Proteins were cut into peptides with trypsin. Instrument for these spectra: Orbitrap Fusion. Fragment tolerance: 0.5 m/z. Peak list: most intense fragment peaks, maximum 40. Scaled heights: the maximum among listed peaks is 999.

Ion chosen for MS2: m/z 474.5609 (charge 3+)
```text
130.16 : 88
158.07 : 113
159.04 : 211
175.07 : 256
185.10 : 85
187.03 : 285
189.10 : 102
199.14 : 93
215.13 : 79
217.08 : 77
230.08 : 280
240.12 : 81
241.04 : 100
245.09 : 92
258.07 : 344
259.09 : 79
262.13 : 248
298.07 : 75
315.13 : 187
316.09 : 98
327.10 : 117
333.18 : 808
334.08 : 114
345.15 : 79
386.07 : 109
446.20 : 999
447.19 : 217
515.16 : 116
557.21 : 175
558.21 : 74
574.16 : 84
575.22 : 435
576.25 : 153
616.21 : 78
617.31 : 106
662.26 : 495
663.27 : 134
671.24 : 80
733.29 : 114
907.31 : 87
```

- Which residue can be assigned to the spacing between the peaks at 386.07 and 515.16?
  Between the peaks lies a gap of 129.09, matching glutamate (E), for which the residue mass is 129.04.

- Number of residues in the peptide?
  13 residues.

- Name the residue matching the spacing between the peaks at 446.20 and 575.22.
  Gap 129.02: glutamate (E), residue mass 129.04.

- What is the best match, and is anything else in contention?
  AWQESSASELASR (confident, 99%)

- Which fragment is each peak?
  158.07: y1-NH3+
159.04: Imm-W
175.07: y1+
230.08: a2+
240.12: b2-H2O+
245.09: y2-NH3+
258.07: b2+
262.13: y2+
315.13: y3-H2O+
333.18: y3+
345.15: b6++
386.07: b3+
446.20: y4+
447.19: y4+ M+1
515.16: b4+
557.21: y5-H2O+
575.22: y5+
576.25: y5+ M+1
662.26: y6+
663.27: y6+ M+1
671.24: b6-H2O+
733.29: y7+
907.31: y9+

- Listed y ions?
  y1, y2, y3, y4, y5, y6, y7 and y9.

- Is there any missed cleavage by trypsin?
  There are none.

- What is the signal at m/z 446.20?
  At m/z 446.20: y4+, corresponding to the last 4 residues (LASR), charge 1+.